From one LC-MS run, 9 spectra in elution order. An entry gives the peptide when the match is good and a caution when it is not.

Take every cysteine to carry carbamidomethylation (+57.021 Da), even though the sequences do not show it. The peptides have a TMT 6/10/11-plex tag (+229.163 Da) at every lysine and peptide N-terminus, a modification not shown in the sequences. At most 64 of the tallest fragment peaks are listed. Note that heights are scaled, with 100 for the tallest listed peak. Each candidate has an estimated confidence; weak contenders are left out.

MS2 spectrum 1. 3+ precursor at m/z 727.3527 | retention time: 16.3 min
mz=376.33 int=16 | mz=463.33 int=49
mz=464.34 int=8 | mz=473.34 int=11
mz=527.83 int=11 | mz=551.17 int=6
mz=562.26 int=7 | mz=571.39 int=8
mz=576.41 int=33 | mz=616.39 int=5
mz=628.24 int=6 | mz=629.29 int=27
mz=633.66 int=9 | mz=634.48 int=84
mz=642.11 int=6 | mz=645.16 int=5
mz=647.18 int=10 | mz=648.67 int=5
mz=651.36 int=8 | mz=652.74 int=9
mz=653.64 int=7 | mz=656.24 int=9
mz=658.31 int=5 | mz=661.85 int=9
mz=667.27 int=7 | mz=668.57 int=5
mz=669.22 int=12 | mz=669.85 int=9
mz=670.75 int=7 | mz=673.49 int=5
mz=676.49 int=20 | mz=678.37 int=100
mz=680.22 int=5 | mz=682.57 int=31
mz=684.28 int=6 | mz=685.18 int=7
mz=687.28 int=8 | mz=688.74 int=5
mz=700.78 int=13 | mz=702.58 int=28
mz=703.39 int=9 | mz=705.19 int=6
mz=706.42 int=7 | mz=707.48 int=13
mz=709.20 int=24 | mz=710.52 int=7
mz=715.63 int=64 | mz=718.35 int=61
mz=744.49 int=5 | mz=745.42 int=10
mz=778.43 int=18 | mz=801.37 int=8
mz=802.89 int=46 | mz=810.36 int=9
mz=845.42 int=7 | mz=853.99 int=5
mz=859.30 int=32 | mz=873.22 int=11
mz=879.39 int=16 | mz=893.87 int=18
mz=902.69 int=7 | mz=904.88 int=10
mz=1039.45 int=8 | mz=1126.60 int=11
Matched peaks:
463.33  y2
802.89  b12^2
576.41  y3
859.30  b13^2 or y13^2
676.49  y10^2
778.43  y5
893.87  b14-H2O^2
879.39  y6
376.33  y1
1126.60  y8
527.83  b7^2
745.42  b11^2
652.74  b10-H3PO4^2
810.36  b13-H3PO4^2
651.36  b9^2
571.39  b8^2
801.37  a5
1039.45  y7
562.26  b8-H2O^2
673.49  y4-H2O
853.99  b14-H3PO4^2
Suggested sequence: PHST(ph)PPQSCTSDLSK (65%); PHS(ph)TPPQSCTSDLSK (30%)
Precursor neutral mass: 2179.036 Da

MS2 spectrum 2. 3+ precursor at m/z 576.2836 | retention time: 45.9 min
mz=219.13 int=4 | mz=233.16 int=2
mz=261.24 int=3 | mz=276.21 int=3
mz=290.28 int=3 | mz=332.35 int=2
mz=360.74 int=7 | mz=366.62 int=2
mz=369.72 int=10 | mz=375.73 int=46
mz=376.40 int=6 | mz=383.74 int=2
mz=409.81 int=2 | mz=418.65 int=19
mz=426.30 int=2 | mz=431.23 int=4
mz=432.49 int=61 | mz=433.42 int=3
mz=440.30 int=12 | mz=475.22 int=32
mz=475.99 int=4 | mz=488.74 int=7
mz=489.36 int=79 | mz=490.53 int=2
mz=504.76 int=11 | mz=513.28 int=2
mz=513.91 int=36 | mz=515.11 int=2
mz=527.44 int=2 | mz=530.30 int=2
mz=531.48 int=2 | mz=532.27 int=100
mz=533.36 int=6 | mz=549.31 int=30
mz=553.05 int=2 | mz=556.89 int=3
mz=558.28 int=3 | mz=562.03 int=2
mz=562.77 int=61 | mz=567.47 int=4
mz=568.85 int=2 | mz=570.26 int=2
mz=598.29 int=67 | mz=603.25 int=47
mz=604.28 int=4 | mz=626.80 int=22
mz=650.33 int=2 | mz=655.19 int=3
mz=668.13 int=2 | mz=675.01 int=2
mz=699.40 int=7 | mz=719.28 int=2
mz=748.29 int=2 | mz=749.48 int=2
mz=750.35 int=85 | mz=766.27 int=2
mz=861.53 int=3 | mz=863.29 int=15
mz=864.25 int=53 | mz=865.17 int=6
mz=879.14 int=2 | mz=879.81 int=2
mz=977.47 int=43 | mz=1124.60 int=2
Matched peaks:
532.27  y5
750.35  y7
489.36  b7^2
598.29  b9^2
562.77  b8^2
432.49  y8^2
864.25  b6
603.25  y6
375.73  y7^2
977.47  b7
513.91  b8-H3PO4^2
475.22  y4
549.31  b9-H3PO4^2
626.80  b10^2
863.29  y8
440.30  b7-H3PO4^2
533.36  y5 isotope
865.17  b6 isotope
604.28  y6 isotope
290.28  y2
530.30  y10^2
570.26  b4-H3PO4
1124.60  b8
Suggested sequence: PSSS(ph)PVIFAGGQDR (55%); PS(ph)SSPVIFAGGQDR (30%); PSS(ph)SPVIFAGGQDR (15%)
Precursor neutral mass: 1725.829 Da

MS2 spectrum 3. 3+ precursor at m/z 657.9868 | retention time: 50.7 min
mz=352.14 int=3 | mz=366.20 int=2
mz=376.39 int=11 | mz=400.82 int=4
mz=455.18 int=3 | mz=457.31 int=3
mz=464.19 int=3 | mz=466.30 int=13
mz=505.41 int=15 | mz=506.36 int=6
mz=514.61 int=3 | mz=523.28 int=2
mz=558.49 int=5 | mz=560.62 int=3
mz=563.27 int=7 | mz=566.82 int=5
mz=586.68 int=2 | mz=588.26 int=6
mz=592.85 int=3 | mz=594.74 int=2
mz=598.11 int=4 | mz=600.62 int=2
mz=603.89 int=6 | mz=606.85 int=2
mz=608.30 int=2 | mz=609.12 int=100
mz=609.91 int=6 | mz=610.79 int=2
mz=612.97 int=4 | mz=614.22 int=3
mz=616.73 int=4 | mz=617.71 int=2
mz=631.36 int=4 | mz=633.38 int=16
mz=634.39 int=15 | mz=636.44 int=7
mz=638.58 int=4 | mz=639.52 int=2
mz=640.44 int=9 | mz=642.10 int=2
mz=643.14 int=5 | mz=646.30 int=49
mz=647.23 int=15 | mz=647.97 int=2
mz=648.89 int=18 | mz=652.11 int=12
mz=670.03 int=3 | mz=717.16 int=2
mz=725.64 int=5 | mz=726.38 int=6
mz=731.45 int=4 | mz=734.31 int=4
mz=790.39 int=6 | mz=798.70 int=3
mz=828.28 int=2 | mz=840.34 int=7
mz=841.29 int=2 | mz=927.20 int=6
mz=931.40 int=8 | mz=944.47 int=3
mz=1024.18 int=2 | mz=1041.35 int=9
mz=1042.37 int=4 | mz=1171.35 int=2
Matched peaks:
505.41  y2
466.30  y6^2
652.11  p-H2O^3
376.39  y1
1041.35  b7
931.40  y6
840.34  b5
563.27  b3
726.38  b4
506.36  y2 isotope
566.82  y8^2
731.45  y4
1042.37  b7 isotope
841.29  b5 isotope
523.28  y7^2
Suggested sequence: FGEYNSNMS(-h2o)PEEK (90%)
Share of listed intensity explained: 23%; Bond coverage: 8 of 12; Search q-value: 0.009; Precursor neutral mass: 1970.939 Da

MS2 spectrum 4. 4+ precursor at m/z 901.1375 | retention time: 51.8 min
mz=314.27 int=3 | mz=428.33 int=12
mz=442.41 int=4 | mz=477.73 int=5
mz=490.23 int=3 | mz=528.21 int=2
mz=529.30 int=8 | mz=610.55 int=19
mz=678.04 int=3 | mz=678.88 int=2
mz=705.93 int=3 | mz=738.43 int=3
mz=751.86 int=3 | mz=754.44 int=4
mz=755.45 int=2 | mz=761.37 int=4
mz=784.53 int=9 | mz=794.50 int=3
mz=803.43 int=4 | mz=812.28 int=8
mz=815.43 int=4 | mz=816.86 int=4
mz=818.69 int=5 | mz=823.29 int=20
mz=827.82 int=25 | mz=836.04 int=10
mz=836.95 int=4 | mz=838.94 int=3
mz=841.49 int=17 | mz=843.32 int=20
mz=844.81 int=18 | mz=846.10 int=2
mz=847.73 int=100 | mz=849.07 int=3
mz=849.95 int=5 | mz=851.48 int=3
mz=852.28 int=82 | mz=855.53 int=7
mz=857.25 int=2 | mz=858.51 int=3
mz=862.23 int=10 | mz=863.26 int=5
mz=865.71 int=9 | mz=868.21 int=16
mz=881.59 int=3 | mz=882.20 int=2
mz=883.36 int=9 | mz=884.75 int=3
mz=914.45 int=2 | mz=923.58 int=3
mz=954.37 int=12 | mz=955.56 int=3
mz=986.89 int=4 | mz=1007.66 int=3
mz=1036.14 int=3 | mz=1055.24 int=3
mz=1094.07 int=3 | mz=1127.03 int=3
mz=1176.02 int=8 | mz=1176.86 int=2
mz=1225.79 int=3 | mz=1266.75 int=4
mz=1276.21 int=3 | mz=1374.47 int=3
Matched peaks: none made
Suggested sequence: none found
Precursor neutral mass: 3600.521 Da

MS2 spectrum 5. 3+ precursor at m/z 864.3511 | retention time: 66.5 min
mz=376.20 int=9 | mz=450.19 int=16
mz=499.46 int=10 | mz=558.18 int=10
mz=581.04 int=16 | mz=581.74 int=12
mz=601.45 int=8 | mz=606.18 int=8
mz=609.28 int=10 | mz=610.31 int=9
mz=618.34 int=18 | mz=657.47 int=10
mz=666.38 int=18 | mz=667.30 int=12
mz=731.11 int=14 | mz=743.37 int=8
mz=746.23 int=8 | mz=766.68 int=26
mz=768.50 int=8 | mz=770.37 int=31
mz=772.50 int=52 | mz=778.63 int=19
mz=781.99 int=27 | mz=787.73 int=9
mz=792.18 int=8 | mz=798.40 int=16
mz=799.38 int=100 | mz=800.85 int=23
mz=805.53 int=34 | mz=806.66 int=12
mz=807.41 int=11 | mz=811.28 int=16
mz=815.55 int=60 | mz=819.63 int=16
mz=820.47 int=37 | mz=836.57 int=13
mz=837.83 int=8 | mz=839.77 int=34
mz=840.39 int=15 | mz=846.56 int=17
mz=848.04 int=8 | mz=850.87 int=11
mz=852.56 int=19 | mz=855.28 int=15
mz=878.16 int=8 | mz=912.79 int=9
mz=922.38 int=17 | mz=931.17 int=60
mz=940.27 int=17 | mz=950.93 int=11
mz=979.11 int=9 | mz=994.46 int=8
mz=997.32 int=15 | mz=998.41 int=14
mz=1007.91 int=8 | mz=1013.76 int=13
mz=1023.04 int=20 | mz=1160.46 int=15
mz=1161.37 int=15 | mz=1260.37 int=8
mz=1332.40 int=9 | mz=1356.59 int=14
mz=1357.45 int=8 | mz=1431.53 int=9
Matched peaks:
931.17  b18^2
800.85  b16^2
940.27  b7
450.19  y5
1160.46  b9
997.32  b8
731.11  y8
1431.53  y17
979.11  b20-H2O^2
743.37  b14^2
1260.37  y14
878.16  y9
606.18  b4
Suggested sequence: GFGDGYNGYGGGPGGGNFGGS(ph)PGYGG (85%)
Share of listed intensity explained: 19%; Bond coverage: 10 of 25; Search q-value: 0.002; Precursor neutral mass: 2590.031 Da

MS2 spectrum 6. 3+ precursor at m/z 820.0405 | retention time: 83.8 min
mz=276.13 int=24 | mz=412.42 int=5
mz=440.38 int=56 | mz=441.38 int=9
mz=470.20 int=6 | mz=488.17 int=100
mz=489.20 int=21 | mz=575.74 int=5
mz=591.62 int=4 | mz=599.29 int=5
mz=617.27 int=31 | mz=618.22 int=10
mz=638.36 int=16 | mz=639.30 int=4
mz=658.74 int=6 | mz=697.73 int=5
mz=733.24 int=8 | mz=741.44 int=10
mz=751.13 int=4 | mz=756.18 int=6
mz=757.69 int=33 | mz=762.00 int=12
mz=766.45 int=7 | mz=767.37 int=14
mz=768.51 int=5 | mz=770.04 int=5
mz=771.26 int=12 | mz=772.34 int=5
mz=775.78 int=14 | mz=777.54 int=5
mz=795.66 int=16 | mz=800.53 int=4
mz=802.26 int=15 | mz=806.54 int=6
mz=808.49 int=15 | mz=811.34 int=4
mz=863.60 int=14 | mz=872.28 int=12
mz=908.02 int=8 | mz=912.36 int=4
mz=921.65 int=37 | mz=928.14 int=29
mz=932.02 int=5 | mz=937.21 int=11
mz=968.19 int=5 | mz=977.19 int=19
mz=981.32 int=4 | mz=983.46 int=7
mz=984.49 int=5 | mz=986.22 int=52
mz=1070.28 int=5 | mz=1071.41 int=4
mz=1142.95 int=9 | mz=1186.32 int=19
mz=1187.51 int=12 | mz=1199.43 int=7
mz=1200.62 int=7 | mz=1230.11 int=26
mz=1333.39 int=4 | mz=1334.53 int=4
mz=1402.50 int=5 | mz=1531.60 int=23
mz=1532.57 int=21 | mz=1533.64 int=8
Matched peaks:
488.17  y4
440.38  b2
986.22  b15^2
921.65  b14^2
617.27  y5
276.13  y2
489.20  y4 isotope
977.19  b15-H2O^2
638.36  b4
767.37  b5-H2O
872.28  b13^2 or b14-H3PO4^2
937.21  b15-H3PO4^2
618.22  y5 isotope
441.38  b2 isotope
1142.95  b18^2
983.46  b7
470.20  y4-H2O
768.51  b5-H2O isotope
412.42  a2
984.49  b7 isotope
599.29  y5-H2O
981.32  y8-NH3
639.30  b4 isotope
Suggested sequence: PLPTFPTSECTS(ph)DVEPDTR (50%); PLPTFPTS(ph)ECTSDVEPDTR (25%); PLPTFPTSECT(ph)SDVEPDTR (15%); PLPTFPT(ph)SECTSDVEPDTR (5%)
Precursor neutral mass: 2457.100 Da

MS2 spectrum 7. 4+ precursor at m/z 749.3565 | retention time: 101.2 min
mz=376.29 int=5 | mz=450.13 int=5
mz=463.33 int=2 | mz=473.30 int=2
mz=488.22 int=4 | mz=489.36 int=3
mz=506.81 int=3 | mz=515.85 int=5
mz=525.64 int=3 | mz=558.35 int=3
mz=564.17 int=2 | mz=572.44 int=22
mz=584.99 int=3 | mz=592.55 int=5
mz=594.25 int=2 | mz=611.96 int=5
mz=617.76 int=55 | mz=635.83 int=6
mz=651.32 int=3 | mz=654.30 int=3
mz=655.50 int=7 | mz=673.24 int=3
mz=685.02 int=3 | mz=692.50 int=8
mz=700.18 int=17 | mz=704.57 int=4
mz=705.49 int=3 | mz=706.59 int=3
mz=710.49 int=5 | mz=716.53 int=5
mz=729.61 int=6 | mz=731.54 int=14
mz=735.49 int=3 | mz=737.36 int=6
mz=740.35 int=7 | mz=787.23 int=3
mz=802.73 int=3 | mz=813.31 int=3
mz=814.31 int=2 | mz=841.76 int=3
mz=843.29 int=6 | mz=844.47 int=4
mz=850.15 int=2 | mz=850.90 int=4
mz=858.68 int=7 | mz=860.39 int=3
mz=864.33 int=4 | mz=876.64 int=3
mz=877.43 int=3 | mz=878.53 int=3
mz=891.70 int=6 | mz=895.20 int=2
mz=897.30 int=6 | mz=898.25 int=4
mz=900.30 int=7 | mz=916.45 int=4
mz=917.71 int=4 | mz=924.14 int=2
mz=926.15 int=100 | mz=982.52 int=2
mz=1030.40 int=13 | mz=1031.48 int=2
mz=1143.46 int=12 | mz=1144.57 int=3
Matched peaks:
926.15  y16^2
617.76  y16^3
572.44  b8^2
700.18  b4
1030.40  b7
1143.46  b8
916.45  b6
488.22  b2
1144.57  b8 isotope
787.23  b5
1031.48  b7 isotope
Suggested sequence: EEPDSENIPQELLSNLGHPES(ph)PPR as its M+1 isotope (95%)
Share of listed intensity explained: 52%; Bond coverage: 6 of 23; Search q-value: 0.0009; Precursor neutral mass: 2993.397 Da (M+1 peak)

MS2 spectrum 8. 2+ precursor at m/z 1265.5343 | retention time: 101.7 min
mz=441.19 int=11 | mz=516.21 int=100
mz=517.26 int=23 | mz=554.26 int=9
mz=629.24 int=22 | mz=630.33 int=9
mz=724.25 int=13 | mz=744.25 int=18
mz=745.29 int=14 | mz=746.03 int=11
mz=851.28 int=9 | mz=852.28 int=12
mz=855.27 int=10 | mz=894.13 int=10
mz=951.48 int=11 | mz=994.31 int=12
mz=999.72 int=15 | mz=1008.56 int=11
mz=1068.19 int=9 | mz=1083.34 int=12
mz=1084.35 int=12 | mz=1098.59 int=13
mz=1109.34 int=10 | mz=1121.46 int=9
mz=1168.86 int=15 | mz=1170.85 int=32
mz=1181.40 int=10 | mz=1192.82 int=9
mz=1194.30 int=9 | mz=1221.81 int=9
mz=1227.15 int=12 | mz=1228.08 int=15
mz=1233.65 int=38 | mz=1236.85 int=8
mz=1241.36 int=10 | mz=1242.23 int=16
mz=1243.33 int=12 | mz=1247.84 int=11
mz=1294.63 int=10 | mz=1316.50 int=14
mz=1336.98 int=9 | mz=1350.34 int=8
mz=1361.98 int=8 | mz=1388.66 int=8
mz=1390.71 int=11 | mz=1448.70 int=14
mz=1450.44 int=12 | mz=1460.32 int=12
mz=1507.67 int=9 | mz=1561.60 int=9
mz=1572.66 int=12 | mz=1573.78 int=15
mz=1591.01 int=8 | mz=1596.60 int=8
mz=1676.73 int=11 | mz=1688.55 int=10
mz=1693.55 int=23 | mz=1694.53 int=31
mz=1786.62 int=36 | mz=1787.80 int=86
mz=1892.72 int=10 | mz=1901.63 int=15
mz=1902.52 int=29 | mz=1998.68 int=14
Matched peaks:
516.21  y5
1786.62  b14
517.26  y5 isotope
629.24  y6
744.25  y7
1901.63  b15
1573.78  b12 isotope
1316.50  y13
724.25  b4
1572.66  b12
1083.34  b7
855.27  b5
1561.60  y15
630.33  y6 isotope
Suggested sequence: FSEMMNNMGGDEDVDLPEVDG (90%)
Share of listed intensity explained: 30%; Bond coverage: 9 of 20; Precursor neutral mass: 2529.054 Da

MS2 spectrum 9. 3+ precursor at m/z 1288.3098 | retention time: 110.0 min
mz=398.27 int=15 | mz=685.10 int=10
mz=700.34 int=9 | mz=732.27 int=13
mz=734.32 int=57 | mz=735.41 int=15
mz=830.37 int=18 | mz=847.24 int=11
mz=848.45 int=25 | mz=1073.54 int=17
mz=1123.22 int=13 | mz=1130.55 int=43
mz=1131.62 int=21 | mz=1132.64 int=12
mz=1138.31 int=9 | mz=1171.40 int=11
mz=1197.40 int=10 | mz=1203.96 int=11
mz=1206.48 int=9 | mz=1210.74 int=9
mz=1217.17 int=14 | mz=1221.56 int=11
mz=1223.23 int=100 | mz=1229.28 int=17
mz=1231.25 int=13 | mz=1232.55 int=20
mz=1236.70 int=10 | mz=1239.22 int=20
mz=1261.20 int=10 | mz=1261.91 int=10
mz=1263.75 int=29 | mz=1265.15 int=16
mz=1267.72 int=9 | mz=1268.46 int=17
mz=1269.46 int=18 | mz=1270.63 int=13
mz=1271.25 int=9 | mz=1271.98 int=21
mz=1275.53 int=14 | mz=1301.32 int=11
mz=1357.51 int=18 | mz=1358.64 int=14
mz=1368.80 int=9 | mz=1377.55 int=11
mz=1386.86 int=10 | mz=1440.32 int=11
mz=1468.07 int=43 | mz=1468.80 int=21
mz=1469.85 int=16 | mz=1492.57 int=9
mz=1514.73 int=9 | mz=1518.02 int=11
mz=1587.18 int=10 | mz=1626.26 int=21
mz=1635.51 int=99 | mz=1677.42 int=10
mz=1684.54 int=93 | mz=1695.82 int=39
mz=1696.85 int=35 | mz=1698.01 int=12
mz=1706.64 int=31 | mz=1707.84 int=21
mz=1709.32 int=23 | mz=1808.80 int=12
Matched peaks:
1635.51  y33^2
734.32  y8
1468.07  y30^2
1130.55  y12
1695.82  y18
1696.85  y18 isotope
848.45  y18^2
1626.26  y33-H2O^2
1131.62  y12 isotope
1232.55  b22-H3PO4^2
830.37  b6-H3PO4 or y9-NH3
1357.51  y15
1268.46  b23-H3PO4^2
1073.54  y11
735.41  y8 isotope
398.27  b2-H3PO4
1358.64  y15 isotope
1808.80  y19
1203.96  b21-H3PO4^2
847.24  y9
1221.56  b9-H2O
1587.18  y32^2
1368.80  y28^2
Suggested sequence: VS(ph)PPAS(ph)PTLEVELGSAELPLQGAVGPELPPGGGHGR as its M+1 isotope (90%)
Share of listed intensity explained: 45%; Bond coverage: 11 of 35; Precursor neutral mass: 3861.908 Da (M+1 peak)

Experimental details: Taxonomy: Homo sapiens. The study examines how short (3 h) amino acid withdrawal remodels the phosphoproteome of cytosolic and nuclear fractions of HEK293T cells. Fractionated samples from fed and starved cells were combined by TMT labelling, enriched for phosphopeptides and split into high-pH fractions. Experimental condition: strain: HEK293T; material: cells; extract: phosphopeptide enrichment (Fe-NTA); fraction: 5. Protein cleavage by trypsin. Precursors were fragmented using CID; instrument: Orbitrap Fusion Lumos. Fragment tolerance: 0.5 m/z.